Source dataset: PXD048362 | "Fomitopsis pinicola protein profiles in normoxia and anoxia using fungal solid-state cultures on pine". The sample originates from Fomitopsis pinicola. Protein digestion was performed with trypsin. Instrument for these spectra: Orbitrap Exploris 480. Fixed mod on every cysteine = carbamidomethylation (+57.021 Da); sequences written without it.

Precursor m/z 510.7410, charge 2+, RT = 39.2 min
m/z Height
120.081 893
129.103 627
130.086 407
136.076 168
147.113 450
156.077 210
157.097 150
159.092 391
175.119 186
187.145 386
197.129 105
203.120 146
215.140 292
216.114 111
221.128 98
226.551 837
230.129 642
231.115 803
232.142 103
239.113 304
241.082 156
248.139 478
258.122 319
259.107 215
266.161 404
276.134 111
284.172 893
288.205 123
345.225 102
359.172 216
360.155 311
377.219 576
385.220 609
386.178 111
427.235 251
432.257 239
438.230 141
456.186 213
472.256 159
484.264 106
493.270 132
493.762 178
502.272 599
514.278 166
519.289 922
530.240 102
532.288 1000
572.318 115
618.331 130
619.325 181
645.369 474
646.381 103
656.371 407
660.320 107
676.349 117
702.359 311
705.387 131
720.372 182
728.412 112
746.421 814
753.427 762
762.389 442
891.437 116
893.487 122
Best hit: EEGWSSLGR
Confidence in the match: near certain, 99%
Modifications: none
Elemental formula: C43H65N13O16
Intensity explained: 13%
Cleavages seen: 7 of 8
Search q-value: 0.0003
Observed mass: 1019.467 Da
Marked peaks:
m/z 519.29: y5
m/z 762.39: y7
m/z 159.09: imm W
m/z 432.26: y4
m/z 175.12: y1
m/z 241.08: b2-H2O
m/z 891.44: y8
m/z 232.14: y2
m/z 345.23: y3
Apparently also in the isolation window: QFTLFTHK, 2+, precursor 511.28. Ions: y1 147.11, b2 276.13, y2 284.17, y3 385.22, y4 532.29, y5 645.37, y6 746.42, y7 893.49